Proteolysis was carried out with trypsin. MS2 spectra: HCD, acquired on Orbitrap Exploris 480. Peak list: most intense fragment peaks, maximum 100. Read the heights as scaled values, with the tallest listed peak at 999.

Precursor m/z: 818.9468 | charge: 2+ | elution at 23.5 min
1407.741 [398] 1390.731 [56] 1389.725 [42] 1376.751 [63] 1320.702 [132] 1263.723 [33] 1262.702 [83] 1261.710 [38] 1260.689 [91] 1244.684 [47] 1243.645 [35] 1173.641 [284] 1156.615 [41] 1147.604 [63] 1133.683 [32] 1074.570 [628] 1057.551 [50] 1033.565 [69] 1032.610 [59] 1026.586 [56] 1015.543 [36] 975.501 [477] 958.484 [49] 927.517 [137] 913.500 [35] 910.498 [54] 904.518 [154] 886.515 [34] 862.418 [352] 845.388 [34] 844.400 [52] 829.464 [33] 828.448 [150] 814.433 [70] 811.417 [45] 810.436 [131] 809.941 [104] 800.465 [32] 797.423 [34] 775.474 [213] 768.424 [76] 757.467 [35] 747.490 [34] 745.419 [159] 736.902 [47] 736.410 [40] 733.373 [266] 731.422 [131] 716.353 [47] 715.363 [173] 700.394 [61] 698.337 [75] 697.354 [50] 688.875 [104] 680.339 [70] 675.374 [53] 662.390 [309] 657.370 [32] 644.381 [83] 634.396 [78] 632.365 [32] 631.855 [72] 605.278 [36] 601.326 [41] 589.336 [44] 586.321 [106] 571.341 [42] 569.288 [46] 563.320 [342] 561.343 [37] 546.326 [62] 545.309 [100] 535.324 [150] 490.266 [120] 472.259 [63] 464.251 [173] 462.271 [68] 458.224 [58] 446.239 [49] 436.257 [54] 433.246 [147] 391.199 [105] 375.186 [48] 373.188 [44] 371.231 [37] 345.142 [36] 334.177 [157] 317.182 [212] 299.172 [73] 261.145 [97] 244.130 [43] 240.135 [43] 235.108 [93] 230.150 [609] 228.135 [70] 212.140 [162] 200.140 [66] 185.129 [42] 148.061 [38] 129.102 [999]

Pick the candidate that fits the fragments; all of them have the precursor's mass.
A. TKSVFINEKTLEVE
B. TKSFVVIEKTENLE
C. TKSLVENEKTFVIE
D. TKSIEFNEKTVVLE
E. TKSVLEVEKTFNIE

B; TKSFVVIEKTENLE. b and y ions with a match: 11 for A, 25 for B, 13 for C, 10 for D and 14 for E.

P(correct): 0.99
Peak identities:
  148.061 y1
  200.140 int. NL-CO
  212.140 b2-H2O
  228.135 int. NL
  230.150 b2
  235.108 int. SF
  261.145 y2
  299.172 b3-H2O
  317.182 b3
  334.177 int. SFV
  345.142 int. TEN
  371.231 int. IEK
  375.186 y3
  433.246 int. SFVV
  436.257 a4
  446.239 b4-H2O
  458.224 int. TENL
  462.271 int. KSFV
  464.251 b4
  535.324 a5
  545.309 b5-H2O
  563.320 b5
  605.278 y5
  631.855 b11 2+
  634.396 a6
  644.381 b6-H2O
  662.390 b6
  688.875 b12 2+
  715.363 y6-H2O
  716.353 y6-NH3
  733.373 y6
  736.410 b13-H2O 2+
  736.902 b13-NH3 2+
  745.419 b13 2+
  757.467 b7-H2O
  768.424 y13 2+
  775.474 b7
  809.941 p-H2O 2+
  810.436 p-NH3 2+
  844.400 y7-H2O
  845.388 y7-NH3
  862.418 y7
  904.518 b8
  975.501 y8
  1032.610 b9
  1057.551 y9-NH3
  1074.570 y9
  1156.615 y10-NH3
  1173.641 y10
  1244.684 b11-H2O
  1262.702 b11
  1320.702 y11
  1376.751 b12
  1389.725 y12-H2O
  1390.731 y12-H2O isotope
  1407.741 y12